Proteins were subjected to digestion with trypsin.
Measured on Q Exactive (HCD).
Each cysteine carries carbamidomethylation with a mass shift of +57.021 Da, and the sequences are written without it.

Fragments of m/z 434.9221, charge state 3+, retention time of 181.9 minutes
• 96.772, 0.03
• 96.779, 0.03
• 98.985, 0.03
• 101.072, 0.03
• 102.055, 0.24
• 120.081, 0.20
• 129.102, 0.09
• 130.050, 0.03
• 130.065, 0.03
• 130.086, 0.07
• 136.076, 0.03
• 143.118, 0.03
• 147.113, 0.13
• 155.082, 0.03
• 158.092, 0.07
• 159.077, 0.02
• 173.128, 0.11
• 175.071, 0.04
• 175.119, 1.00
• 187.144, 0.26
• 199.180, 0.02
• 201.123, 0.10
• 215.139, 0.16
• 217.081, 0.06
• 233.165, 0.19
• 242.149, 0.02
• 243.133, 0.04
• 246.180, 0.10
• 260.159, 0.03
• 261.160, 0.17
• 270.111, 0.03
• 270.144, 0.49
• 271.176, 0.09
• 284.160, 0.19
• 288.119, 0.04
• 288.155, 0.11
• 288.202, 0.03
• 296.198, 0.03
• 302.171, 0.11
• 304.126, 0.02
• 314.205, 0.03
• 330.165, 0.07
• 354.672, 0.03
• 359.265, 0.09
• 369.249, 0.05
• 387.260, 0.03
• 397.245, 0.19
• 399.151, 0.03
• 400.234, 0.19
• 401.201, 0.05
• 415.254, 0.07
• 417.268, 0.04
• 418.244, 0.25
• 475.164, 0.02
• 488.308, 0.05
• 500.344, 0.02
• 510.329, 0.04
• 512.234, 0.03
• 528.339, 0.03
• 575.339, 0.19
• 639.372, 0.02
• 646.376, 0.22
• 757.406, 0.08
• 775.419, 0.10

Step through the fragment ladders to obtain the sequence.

The precursor, m/z 434.9221 with charge state 3+, has neutral mass 1301.744 Da.

The y-ion series, read from the C-terminus, with a start of 19.018 (water plus a proton):
y1 147.113: +128.095 = K
y2 246.180: +99.067 = V
y3 359.265: +113.085 = L/I
y4 488.308: +129.043 = E
y5 575.339: +87.031 = S
y6 646.376: +71.037 = A
y7 775.419: +129.043 = E
From the last y ion up to MH+: 527.33 = a gap of unknown composition

b fragments, read from the N-terminus, starting with one proton (1.007):
b2 215.139: +214.132 = perhaps L/I + T (order unknown)
b3 302.171: +87.032 = S
b4 415.254: +113.083 = L/I
b5 528.339: +113.085 = L/I

Result: [214.132 Da]SLLEASELVK, incomplete where a mass is shown. I and L are not distinguished.

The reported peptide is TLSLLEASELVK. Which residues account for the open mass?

TL accounts for the 214.132 gap (calc. 214.132).
The whole peptide comes to 1301.744 Da, against 1301.744 measured.

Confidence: 0.99
Ions assigned: 187.144 is a2, 102.055 is immonium E, 646.376 is y6, 284.160 is b3-H2O, 575.339 is y5, 397.245 is b4-H2O, 215.139 is b2, 147.113 is y1, 302.171 is b3, 775.419 is y7, 246.180 is y2, 359.265 is y3, 129.102 is y1-H2O, 757.406 is y7-H2O, 130.086 is y1-NH3, 330.165 is internal SEL, 415.254 is b4, 488.308 is y4, 401.201 is internal LEAS, 510.329 is b5-H2O, 288.119 is internal EAS, 528.339 is b5, 314.205 is internal LSL, 387.260 is a4, 296.198 is internal LSL-H2O, 500.344 is a5, 639.372 is b6-H2O